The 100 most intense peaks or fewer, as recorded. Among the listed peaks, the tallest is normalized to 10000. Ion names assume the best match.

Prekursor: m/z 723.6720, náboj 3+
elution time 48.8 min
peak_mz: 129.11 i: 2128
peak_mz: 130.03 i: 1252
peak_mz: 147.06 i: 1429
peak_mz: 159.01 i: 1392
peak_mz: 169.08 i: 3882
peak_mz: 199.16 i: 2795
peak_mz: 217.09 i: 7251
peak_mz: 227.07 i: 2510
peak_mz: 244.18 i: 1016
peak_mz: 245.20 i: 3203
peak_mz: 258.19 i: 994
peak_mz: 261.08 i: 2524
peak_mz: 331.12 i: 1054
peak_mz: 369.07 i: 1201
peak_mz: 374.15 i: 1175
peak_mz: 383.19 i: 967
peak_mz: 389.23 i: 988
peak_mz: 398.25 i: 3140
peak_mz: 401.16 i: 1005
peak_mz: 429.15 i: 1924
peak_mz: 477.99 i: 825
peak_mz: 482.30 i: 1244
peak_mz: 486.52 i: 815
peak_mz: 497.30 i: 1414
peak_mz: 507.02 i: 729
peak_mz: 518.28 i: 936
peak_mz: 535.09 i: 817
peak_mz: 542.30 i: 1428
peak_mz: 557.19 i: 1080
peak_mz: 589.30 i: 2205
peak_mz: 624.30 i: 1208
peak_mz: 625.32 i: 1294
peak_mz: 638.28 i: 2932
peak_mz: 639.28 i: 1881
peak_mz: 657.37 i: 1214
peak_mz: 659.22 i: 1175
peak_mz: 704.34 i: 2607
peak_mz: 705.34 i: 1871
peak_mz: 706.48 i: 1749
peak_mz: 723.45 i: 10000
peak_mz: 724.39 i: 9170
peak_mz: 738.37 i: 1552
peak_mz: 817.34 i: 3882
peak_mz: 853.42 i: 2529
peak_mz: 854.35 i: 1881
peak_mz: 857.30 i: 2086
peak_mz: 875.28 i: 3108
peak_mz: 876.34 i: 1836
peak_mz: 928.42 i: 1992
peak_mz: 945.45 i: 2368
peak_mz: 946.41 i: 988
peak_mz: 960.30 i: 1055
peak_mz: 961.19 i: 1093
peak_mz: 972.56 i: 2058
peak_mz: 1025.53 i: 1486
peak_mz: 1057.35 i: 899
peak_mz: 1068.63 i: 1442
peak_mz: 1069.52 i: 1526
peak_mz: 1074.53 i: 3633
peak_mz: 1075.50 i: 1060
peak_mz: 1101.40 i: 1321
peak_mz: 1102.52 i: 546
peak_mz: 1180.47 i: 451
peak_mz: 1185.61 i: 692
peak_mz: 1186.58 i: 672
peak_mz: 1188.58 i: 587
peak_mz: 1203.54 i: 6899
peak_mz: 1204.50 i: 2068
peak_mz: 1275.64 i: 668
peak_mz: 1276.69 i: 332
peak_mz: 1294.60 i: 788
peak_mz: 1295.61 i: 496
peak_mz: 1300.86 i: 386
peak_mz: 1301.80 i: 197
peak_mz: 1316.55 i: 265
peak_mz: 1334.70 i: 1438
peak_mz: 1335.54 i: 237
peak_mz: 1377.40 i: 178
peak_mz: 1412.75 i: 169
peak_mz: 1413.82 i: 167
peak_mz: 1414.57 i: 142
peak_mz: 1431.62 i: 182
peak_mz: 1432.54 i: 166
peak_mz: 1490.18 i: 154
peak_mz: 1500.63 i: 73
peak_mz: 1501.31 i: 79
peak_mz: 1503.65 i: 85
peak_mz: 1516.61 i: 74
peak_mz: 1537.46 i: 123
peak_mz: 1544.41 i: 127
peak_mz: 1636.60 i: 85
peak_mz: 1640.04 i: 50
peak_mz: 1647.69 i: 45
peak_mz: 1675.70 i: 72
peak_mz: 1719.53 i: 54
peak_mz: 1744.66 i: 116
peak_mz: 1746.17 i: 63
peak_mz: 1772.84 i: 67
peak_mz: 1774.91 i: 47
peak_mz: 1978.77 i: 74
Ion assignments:
147.06 y1
261.08 y3
398.25 y4
497.30 y5
625.32 y6
738.37 y7
853.42 y8
1068.63 y10
535.09 y10++
1294.60 y12
429.15 b4
657.37 b6
875.28 b8
1101.40 b10
1188.58 b11
1316.55 b12
659.22 b12++
1431.62 b13
129.11 y1-H2O
244.18 y3-NH3
1180.47 y11-NH3
217.09 b2-H2O
857.30 b8-H2O
401.16 a4
542.30 b5 or b10-H2O++
876.34 b8 13C
1102.52 b10 13C
1295.61 y12 13C
1432.54 b13 13C
Top candidate: SFGHIDMSPESQDLQVHGGK (near certain, 99%)
Mods: none; Theoretical neutral mass: 2167.9957 Da; Error: -0.7 ppm; Share of listed intensity explained: 31%; Bond coverage: 12 of 19; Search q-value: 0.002; Observed mass: 2167.994 Da; Peptide ends: one end was not made by the enzyme; Residues whose order the peaks leave open: S1-H4, I5-D6, M7-S8, P9-E10

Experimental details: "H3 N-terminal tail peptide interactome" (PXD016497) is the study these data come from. Sample: Xenopus laevis. Recorded for this sample: material: egg extract; extract: biotinylated H3.3 N-terminal tail peptide pull-down, streptavidin beads. Digestion was done with trypsin. Tandem mass spectra were obtained on Orbitrap Fusion by means of HCD fragmentation. Fragment tolerance: 0.5 m/z.